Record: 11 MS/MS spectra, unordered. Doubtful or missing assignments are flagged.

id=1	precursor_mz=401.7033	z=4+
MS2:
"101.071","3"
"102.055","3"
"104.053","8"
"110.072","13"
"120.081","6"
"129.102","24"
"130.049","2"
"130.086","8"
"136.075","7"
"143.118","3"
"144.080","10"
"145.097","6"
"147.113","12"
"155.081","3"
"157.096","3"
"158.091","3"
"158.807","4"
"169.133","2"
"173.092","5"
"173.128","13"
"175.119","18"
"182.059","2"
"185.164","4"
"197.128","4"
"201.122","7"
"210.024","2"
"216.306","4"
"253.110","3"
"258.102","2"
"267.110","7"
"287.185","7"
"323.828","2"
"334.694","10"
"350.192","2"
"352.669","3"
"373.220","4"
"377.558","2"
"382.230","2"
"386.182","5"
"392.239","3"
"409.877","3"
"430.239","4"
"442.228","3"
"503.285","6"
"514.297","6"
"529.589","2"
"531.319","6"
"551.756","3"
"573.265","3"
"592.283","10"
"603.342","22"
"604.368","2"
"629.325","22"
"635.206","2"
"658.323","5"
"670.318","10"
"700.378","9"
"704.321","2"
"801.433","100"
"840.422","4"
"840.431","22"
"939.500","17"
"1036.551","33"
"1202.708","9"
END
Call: QGHGTSPVGDHGSLVR [very likely, 90%]
PTMs: none; Backbone bonds with an ion: 6 of 15; Source protein: Potassium voltage-gated channel subfamily KQT member 2 (KCNQ2, O43526); Taxon: Homo sapiens
Annotated peaks:
mz,ion
175.119,y1
531.319,y5
334.694,y6++
840.431,y8
939.500,y9
1036.551,y10
514.297,y5-NH3
101.071,a1
158.091,a2
110.072,H immonium

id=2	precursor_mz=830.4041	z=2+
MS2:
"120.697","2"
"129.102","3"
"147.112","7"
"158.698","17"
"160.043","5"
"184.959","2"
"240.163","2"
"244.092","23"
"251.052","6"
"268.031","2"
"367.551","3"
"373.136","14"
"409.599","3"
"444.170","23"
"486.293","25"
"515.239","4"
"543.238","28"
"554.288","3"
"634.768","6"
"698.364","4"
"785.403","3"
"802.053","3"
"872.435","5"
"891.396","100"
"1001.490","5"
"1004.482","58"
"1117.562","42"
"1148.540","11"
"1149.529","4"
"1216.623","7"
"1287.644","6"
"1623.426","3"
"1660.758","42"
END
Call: NEEAVILPC[+57.0215]TQTER [very likely, 90%]
PTMs: carbamidomethylation on C9; Backbone bonds with an ion: 6 of 13; Source protein: Transcription factor TFIIIB component B'' homolog (BDP1, A6H8Y1); Taxon: Homo sapiens
Annotated peaks:
mz,ion
891.396,y7
1004.482,y8
1117.562,y9
1216.623,y10
244.092,b2
373.136,b3
444.170,b4
543.238,b5

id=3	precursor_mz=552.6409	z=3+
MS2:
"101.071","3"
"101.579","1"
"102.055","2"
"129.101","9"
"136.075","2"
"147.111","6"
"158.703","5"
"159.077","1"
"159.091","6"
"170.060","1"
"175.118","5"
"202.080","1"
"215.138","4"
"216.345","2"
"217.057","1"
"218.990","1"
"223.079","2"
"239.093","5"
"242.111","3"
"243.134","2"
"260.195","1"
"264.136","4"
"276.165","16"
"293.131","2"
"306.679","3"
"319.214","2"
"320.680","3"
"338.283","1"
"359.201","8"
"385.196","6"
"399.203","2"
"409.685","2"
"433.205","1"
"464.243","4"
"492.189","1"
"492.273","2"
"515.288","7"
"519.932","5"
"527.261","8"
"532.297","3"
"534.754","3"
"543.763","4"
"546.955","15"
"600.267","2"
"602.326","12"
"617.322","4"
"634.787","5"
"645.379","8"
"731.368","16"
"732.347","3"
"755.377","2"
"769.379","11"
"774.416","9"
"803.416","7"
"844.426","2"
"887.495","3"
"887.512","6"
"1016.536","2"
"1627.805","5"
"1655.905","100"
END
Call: QRNQLELELKQEK [very likely, 90%]
PTMs: none; Backbone bonds with an ion: 8 of 12
Annotated peaks:
mz,ion
147.111,y1
532.297,y4
645.379,y5
774.416,y6
887.512,y7
1016.536,y8
399.203,b3
527.261,b4
264.136,b4++
320.680,b5++
769.379,b6
385.196,b6++
129.101,y1-H2O
515.288,y4-NH3
101.071,a1
546.955,parent-NH3+++
102.055,E immonium

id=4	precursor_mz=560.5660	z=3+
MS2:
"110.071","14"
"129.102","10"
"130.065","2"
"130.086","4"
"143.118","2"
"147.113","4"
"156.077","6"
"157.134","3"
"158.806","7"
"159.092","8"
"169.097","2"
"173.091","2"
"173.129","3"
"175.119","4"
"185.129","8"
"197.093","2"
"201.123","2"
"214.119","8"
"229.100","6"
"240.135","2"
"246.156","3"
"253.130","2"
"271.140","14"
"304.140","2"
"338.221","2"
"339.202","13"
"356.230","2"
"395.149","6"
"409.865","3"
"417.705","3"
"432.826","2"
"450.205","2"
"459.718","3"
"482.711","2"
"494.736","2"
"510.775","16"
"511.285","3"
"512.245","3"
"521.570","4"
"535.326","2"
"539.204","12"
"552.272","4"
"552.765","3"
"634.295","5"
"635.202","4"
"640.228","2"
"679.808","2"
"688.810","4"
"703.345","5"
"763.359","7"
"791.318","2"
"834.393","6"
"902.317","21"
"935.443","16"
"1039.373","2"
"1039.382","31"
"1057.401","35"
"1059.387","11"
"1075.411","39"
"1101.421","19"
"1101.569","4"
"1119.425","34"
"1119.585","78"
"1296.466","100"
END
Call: VNGIPC[+57.0215]HPSC[+57.0215]QNC[+57.0215]H [very likely, 90%]
PTMs: carbamidomethylation on C6, carbamidomethylation on C10 and carbamidomethylation on C13; Backbone bonds with an ion: 6 of 13; Source protein: RanBP-type and C3HC4-type zinc finger-containing protein 1 (RBCK1, Q9BYM8); Taxon: Homo sapiens
Annotated peaks:
mz,ion
156.077,y1
902.317,y7
1039.382,y8
1296.466,y10
214.119,b2
271.140,b3
640.228,y10-NH3++
197.093,b2-NH3
253.130,b3-H2O
395.149,int(PC[+57.0215]H)
110.071,H immonium

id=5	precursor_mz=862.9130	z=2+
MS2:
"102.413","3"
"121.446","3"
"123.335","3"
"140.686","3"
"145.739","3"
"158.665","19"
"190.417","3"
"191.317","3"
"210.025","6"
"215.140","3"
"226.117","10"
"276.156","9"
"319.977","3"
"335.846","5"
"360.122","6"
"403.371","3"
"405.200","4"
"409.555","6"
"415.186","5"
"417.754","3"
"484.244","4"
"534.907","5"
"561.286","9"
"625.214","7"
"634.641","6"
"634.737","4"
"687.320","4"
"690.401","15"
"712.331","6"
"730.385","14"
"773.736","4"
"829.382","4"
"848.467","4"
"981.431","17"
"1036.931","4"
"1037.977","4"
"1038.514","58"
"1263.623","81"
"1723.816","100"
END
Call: LTSC[+57.0215]PQPLNETSYSK [very likely, 90%]
PTMs: carbamidomethylation on C4; Backbone bonds with an ion: 5 of 14; Source protein: Transcription factor TFIIIB component B'' homolog (BDP1, A6H8Y1); Taxon: Homo sapiens
Annotated peaks:
mz,ion
484.244,y4
1038.514,y9
1263.623,y11
712.331,y12++
215.140,b2
687.320,b6

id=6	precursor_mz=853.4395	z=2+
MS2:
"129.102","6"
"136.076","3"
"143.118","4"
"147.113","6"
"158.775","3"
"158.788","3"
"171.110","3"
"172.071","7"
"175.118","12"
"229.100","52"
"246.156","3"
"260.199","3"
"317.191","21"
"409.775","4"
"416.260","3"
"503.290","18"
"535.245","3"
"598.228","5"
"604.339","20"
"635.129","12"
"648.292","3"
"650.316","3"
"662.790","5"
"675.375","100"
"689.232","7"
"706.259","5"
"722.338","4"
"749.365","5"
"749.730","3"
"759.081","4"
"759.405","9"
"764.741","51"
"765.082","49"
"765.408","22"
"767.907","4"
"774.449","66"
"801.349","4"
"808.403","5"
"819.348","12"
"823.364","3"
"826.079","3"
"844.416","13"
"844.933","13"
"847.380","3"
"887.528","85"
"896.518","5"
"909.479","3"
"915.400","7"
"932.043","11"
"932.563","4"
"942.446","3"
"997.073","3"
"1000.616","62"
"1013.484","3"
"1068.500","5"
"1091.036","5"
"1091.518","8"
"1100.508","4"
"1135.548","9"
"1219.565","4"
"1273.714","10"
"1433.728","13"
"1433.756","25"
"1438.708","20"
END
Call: no confident match

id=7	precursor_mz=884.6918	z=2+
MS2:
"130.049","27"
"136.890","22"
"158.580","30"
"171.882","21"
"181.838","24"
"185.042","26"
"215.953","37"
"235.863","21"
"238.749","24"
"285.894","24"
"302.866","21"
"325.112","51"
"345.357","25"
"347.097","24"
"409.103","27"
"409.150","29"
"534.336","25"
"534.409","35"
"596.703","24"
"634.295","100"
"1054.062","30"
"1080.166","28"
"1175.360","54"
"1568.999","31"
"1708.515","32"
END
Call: no confident match

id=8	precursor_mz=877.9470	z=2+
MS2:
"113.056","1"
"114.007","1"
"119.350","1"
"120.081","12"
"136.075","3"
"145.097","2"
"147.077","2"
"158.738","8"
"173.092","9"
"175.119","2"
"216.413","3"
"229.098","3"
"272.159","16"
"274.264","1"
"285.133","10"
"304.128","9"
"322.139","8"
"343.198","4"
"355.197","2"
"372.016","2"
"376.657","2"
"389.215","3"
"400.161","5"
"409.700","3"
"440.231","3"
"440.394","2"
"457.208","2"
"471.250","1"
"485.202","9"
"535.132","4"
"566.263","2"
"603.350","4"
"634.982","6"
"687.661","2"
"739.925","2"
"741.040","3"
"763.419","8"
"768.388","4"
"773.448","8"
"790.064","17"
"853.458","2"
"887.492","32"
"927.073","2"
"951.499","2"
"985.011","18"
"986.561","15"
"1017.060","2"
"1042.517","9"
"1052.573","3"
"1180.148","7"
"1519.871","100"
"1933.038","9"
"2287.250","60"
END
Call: unidentified

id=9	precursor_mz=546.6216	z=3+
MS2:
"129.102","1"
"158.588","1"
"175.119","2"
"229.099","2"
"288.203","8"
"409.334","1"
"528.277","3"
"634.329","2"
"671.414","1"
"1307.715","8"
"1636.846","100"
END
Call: no reliable match

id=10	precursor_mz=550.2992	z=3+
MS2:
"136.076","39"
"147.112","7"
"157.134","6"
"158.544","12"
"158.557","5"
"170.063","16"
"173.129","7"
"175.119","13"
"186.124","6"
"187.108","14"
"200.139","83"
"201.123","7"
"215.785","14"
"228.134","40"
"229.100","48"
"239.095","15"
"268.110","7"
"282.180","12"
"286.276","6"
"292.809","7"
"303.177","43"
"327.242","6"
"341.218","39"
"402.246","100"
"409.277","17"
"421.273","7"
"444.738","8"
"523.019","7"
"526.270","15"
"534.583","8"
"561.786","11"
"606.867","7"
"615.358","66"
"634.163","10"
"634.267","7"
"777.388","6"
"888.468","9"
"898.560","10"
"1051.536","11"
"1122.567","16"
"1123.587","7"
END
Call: unidentified

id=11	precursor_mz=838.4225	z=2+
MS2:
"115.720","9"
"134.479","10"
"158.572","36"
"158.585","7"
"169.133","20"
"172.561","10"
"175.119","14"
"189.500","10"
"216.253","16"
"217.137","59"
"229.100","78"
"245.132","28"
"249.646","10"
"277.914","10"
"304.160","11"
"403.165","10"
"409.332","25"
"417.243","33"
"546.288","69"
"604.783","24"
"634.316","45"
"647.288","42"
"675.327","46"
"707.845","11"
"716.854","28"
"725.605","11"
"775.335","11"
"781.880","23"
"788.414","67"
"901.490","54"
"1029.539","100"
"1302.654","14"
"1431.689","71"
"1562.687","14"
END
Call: no reliable match

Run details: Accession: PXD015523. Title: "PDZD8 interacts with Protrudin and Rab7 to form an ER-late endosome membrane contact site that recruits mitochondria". The material is from Homo sapiens. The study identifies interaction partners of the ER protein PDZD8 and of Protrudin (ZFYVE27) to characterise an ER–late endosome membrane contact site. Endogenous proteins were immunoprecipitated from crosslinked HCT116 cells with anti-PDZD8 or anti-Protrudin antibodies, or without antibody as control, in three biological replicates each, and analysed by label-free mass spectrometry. Peptides were generated by digestion with trypsin. Instrument for these spectra: Q Exactive Plus. Multiply charged fragments may be listed at their singly charged m/z, since the data were charge-deconvoluted.